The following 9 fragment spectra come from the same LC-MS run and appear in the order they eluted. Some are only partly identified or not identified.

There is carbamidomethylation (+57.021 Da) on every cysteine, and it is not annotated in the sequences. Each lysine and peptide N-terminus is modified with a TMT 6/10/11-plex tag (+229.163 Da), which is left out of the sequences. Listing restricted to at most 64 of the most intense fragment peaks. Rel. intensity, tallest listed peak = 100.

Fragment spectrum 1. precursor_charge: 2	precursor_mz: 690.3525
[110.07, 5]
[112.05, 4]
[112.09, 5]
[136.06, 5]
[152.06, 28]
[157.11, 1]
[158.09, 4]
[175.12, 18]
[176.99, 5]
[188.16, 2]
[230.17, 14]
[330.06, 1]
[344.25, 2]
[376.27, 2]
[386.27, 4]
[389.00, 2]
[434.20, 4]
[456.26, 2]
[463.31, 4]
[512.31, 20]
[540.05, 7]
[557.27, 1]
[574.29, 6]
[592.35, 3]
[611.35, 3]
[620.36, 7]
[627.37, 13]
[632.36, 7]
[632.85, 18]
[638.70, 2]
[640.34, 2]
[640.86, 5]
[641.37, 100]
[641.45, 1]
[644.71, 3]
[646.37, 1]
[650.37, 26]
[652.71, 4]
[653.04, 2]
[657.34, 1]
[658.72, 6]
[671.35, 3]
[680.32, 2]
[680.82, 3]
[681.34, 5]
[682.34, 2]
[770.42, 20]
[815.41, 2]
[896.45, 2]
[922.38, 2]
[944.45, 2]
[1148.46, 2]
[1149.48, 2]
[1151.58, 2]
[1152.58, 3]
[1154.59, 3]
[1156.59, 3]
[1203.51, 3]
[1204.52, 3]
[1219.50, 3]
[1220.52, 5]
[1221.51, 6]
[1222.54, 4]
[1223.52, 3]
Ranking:
* RGS[Phospho]PVPASSGR, 0.90
Monoisotopic mass: 1378.6921 Da | Mass error: -1.2 ppm | Protein: Ribosomal protein S6 kinase alpha-4 (Rps6ka4, Q9Z2B9) | Order taken from the database: G2-S3, P4-V5, P6-G10
Peak assignments: y1 at 175.12 | y6 at 574.29 | y8 at 770.42 | b1 at 386.27 | y1-18 at 157.11 | y1-17 at 158.09 | y6-17 at 557.27 | y10-98 at 896.45 | b3-98 at 512.31 | prec-98^2+ at 641.37 | prec-18^2+ at 681.34 | Imm-R-17 at 112.09 | whole tag at 230.17
Likely interfering peptide: PESNSAEGSDR, 2+, precursor 689.32. Ions: y4 at 434.20 | b4 at 657.34 | b6 at 815.41 | y9 at 922.38 | b7 at 944.45

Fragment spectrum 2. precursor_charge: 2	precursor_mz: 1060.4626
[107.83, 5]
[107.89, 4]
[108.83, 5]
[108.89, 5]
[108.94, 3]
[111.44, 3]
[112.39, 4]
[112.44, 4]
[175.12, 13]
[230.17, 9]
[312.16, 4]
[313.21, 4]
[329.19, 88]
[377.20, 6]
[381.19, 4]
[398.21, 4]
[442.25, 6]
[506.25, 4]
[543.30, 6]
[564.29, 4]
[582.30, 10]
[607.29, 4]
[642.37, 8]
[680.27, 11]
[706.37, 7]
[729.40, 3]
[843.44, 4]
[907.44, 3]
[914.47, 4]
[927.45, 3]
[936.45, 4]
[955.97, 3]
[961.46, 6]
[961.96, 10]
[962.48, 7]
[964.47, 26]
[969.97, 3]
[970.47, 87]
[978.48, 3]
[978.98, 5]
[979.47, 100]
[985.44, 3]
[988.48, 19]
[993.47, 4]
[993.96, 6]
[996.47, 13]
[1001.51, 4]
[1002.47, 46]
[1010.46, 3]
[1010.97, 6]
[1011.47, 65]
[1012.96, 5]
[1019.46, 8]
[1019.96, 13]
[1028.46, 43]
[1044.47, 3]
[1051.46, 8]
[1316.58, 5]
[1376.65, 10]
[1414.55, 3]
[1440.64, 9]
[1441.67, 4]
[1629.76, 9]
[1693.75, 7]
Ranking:
* M[Oxidation]ETVSNASSSSNPSS[Phospho]PGR, 0.95
Monoisotopic mass: 2118.9092 Da | Mass error: +0.7 ppm | Protein: Sister chromatid cohesion protein PDS5 homolog B (Pds5b, Q4VA53) | Order taken from the database: S5-N6, S8-N12, P13-S15, P16-G17
Peak assignments: y1 at 175.12 | y3 at 329.19 | y6 at 680.27 | y14 at 1414.55 | b1 at 377.20 | b2 at 506.25 | b3 at 607.29 | b4 at 706.37 | b6 at 907.44 | b7 at 978.48 | b12 at 1440.64 | y3-17 at 312.16 | y4-98 at 398.21 | y6-98 at 582.30 | y11-98 at 1044.47 | y14-98 at 1316.58 | b2-64 at 442.25 | b3-64 at 543.30 | b4-64 at 642.37 | b5-64 at 729.40 | b6-64 at 843.44 | b7-64 at 914.47 | b8-64 at 1001.51 | b12-64 at 1376.65 | b15-98 at 1693.75 | prec-98^2+ at 1011.47 | prec-64^2+ at 1028.46 | prec-18^2+ at 1051.46 | whole tag at 230.17

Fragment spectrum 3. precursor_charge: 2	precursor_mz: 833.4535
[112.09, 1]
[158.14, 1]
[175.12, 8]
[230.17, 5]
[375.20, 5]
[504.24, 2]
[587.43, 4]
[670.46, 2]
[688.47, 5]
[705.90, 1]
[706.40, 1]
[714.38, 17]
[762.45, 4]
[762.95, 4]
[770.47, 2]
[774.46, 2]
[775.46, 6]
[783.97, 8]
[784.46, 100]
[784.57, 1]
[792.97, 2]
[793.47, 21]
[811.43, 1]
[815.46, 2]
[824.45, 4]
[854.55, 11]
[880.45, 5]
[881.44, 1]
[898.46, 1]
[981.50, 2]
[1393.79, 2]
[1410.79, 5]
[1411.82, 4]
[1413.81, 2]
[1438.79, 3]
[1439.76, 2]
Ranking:
* KTPS[Phospho]PIEAER, 0.95
Monoisotopic mass: 1664.8904 Da | Mass error: +1.2 ppm | Protein: Titin (Ttn, A2ASS6) | Order taken from the database: P3-S4, P5-I6, A8-E9
Peak assignments: y1 at 175.12 | y3 at 375.20 | y4 at 504.24 | y6 at 714.38 | b1 at 587.43 | b2 at 688.47 | y8-98 at 880.45 | y9-98 at 981.50 | b2-18 at 670.46 | b4-98 at 854.55 | prec-98^2+ at 784.46 | prec-18^2+ at 824.45 | Imm-R-17 at 112.09 | whole tag at 230.17

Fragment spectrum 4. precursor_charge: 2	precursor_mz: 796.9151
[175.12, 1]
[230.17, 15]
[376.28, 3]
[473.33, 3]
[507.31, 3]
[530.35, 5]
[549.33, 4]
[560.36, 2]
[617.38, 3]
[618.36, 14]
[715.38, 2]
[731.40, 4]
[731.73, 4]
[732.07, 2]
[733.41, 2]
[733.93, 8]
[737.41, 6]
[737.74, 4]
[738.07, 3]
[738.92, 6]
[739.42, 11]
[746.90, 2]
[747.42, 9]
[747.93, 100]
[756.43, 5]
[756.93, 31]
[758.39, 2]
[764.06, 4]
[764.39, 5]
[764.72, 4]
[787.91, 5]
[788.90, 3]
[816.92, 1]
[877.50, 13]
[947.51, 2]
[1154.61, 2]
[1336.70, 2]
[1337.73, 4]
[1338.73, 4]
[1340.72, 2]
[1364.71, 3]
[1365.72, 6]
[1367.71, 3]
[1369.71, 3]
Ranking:
* YRS[Phospho]PYSGPK, 0.98
Monoisotopic mass: 1591.8165 Da | Mass error: -0.6 ppm | Protein: RNA-binding protein 39 (Rbm39, Q8VH51) | Order taken from the database: Y1-R2, P4-Y5
Peak assignments: y1 at 376.28 | y2 at 473.33 | y3 at 530.35 | y4 at 617.38 | y6 at 877.50 | b2 at 549.33 | b3-98 at 618.36 | prec-98^2+ at 747.93 | prec-18^2+ at 787.91 | whole tag at 230.17

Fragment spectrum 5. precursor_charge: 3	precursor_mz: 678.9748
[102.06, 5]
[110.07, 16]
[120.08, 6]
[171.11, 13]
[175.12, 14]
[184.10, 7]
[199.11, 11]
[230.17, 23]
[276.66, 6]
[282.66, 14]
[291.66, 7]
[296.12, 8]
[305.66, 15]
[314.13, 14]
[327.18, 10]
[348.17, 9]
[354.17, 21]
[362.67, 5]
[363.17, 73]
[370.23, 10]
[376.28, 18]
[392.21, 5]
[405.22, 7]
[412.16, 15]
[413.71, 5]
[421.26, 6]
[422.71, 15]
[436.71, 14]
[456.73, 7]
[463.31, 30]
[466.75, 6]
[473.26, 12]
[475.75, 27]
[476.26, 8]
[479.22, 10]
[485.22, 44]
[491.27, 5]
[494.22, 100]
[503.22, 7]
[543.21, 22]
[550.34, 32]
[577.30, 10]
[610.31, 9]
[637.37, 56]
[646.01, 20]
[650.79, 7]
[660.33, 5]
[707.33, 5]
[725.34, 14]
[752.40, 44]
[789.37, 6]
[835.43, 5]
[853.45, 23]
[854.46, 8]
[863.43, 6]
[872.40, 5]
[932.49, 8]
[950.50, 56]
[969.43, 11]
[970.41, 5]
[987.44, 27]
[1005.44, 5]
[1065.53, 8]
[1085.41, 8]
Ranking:
* S[Phospho]SSHDFDPTDSSSK, 0.60
* SSS[Phospho]HDFDPTDSSSK, 0.20
* SS[Phospho]SHDFDPTDSSSK, 0.20
Protein: Rho guanine nucleotide exchange factor 12 (Arhgef12, Q8R4H2)
Peak assignments under the best match: y1 at 376.28 | y2 at 463.31 | y3 at 550.34 | y4 at 637.37 | y5 at 752.40 | y6 at 853.45 | y7 at 950.50 | y7^2+ at 475.75 | y8 at 1065.53 | b5^2+ at 412.16 | b7 at 1085.41 | b7^2+ at 543.21 | y6-18 at 835.43 | y7-18 at 932.49 | y7-18^2+ at 466.75 | b3-98 at 473.26 | b4-98 at 610.31 | b4-98^2+ at 305.66 | b5-98 at 725.34 | b5-98^2+ at 363.17 | b6-98 at 872.40 | b6-98^2+ at 436.71 | b7-98 at 987.44 | b7-98^2+ at 494.22 | b10-98^2+ at 650.79 | int PT-28 at 171.11 | int PT at 199.11 | int DPT-18 at 296.12 | int DPT at 314.13 | Imm-H at 110.07 | Imm-F at 120.08 | whole tag at 230.17

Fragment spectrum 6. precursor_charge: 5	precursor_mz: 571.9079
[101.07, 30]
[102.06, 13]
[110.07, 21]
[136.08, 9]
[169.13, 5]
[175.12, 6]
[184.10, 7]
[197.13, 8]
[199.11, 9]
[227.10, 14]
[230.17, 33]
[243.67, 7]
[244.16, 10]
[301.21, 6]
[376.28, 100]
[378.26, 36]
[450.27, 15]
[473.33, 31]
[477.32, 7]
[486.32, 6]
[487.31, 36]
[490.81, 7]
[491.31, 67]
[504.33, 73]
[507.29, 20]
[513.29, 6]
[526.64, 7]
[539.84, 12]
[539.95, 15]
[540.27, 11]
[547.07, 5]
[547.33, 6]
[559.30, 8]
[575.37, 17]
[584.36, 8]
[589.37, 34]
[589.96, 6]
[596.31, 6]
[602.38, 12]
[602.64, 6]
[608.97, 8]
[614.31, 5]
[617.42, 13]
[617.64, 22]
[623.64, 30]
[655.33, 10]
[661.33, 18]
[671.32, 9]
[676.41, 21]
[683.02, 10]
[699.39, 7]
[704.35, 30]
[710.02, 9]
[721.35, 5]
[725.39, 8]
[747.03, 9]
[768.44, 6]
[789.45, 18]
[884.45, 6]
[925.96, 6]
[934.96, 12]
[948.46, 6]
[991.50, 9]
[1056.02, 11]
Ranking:
* QTM[Oxidation]QVDEHARPQTTLEQLQK, 0.90
Monoisotopic mass: 2854.5013 Da | Mass error: +0.6 ppm | Protein: 3-ketoacyl-CoA thiolase, mitochondrial (Acaa2, Q8BWT1) | Order taken from the database: Q1-D6, E7-R10, P11-T13
Peak assignments: y1 at 376.28 | y2 at 504.33 | y3 at 617.42 | b6 at 948.46 | b10^2+ at 721.35 | b13^3+ at 589.96 | b14^2+ at 934.96 | b14^3+ at 623.64 | b15^2+ at 991.50 | b15^3+ at 661.33 | b16^2+ at 1056.02 | b16^3+ at 704.35 | b17^3+ at 747.03 | y2-18 at 486.32 | y2-17 at 487.31 | y2-17^2+ at 244.16 | b14-18^2+ at 925.96 | Imm-Q at 101.07 | Imm-E at 102.06 | Imm-H at 110.07 | whole tag at 230.17

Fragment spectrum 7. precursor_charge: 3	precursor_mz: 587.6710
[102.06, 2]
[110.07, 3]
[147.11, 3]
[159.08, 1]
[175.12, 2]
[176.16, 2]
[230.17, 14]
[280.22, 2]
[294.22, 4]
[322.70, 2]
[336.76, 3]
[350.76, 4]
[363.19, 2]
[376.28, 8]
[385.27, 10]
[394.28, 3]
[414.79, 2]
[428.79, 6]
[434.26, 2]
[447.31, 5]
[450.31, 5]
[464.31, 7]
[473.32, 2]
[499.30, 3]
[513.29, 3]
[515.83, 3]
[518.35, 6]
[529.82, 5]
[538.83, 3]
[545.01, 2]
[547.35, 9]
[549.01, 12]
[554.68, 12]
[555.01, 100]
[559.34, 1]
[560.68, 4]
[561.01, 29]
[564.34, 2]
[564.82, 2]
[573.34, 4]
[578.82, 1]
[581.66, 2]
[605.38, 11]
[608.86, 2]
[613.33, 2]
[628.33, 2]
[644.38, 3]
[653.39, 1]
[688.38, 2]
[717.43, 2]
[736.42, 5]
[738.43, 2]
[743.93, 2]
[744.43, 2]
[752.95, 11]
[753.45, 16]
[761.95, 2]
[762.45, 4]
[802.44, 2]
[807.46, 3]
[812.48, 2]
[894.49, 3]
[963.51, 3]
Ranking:
* KLS[Phospho]SAMSAAK, 0.95
Monoisotopic mass: 1759.9876 Da | Mass error: +2.0 ppm | Protein: Malate dehydrogenase, cytoplasmic (Mdh1, P14152) | Order taken from the database: none
Peak assignments: y1 at 376.28 | y2 at 447.31 | y3 at 518.35 | y4 at 605.38 | y5 at 736.42 | y6 at 807.46 | y7 at 894.49 | b1^2+ at 294.22 | b2^2+ at 350.76 | b3^2+ at 434.26 | b5^2+ at 513.29 | b6^2+ at 578.82 | y8-98 at 963.51 | b3-98^2+ at 385.27 | b4-98^2+ at 428.79 | b5-98^2+ at 464.31 | b6-98^2+ at 529.82 | b7-98^2+ at 573.34 | b7-18^2+ at 613.33 | b8-98^2+ at 608.86 | b9-98^2+ at 644.38 | prec-98^3+ at 555.01 | prec-18^3+ at 581.66 | int SA at 159.08 | whole tag at 230.17

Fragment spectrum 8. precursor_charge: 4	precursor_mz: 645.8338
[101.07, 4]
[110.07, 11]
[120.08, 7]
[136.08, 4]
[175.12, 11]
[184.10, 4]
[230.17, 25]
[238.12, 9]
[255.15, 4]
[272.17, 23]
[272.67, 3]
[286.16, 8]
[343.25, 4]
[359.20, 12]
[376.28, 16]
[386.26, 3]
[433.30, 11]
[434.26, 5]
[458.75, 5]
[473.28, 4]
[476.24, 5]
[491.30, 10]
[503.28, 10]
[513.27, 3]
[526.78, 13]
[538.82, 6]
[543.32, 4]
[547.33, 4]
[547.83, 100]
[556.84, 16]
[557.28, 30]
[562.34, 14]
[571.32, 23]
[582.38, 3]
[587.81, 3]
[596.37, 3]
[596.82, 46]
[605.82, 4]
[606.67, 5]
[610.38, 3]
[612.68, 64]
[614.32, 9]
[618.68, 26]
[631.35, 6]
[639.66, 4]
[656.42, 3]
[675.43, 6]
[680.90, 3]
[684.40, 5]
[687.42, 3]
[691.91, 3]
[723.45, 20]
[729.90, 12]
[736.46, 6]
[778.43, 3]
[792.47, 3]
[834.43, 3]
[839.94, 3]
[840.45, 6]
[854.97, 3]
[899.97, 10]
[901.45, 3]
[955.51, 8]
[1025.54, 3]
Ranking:
* FGHIPSKGETVQEICS[Phospho]PR, 0.45
* FGHIPS[Phospho]KGETVQEICSPR, 0.20
* FGHIPSKGET[Phospho]VQEICSPR, 0.20
Protein: Nuclear pore complex protein Nup98-Nup96 (Nup98, Q6PFD9)
Peak assignments under the best match: y1 at 175.12 | y2 at 272.17 | b2 at 434.26 | b3 at 571.32 | b3^2+ at 286.16 | b4 at 684.40 | y2-17 at 255.15 | y14-98^2+ at 899.97 | a3 at 543.32 | Imm-Q at 101.07 | Imm-H at 110.07 | Imm-F at 120.08 | whole tag at 230.17

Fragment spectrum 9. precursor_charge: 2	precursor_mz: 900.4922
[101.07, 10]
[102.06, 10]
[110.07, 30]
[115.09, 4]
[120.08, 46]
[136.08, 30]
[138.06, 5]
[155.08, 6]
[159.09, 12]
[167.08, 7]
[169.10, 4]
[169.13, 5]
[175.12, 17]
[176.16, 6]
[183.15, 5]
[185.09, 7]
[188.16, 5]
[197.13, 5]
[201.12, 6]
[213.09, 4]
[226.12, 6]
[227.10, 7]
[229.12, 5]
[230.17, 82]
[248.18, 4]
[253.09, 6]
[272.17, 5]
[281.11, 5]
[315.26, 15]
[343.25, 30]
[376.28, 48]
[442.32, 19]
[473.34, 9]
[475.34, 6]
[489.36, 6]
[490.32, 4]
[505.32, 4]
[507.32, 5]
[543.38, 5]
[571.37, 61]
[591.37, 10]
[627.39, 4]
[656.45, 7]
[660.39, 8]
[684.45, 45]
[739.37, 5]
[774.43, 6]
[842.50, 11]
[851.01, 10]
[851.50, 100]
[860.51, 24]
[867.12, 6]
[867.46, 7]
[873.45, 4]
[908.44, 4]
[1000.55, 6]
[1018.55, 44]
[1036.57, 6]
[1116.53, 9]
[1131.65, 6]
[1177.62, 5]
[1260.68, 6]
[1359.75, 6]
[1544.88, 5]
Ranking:
* IVEIPFNS[Phospho]TNK, 0.98
Monoisotopic mass: 1798.9636 Da | Mass error: +3.5 ppm | Protein: Sodium/potassium-transporting ATPase subunit alpha-1 (Atp1a1, Q8VDN2) | Order taken from the database: P5-S8
Peak assignments: y1 at 376.28 | y2 at 490.32 | y3 at 591.37 | y7 at 1116.53 | b1 at 343.25 | b2 at 442.32 | b3 at 571.37 | b4 at 684.45 | y4-98 at 660.39 | y5-98 at 774.43 | y7-98 at 1018.55 | y8-98 at 1131.65 | y9-98 at 1260.68 | y10-98 at 1359.75 | a1 at 315.26 | a3 at 543.38 | a4 at 656.45 | prec-98^2+ at 851.50 | int VE-28 at 201.12 | int VE at 229.12 | Imm-E at 102.06 | Imm-F at 120.08 | whole tag at 230.17

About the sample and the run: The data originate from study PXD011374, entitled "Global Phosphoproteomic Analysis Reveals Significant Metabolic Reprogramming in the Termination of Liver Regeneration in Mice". The specimen is from Mus musculus. Sample details: material: liver; extract: phosphopeptides (IMAC enrichment). For digestion, trypsin was used. Instrument used: Q Exactive Plus. Fragmentation used: HCD.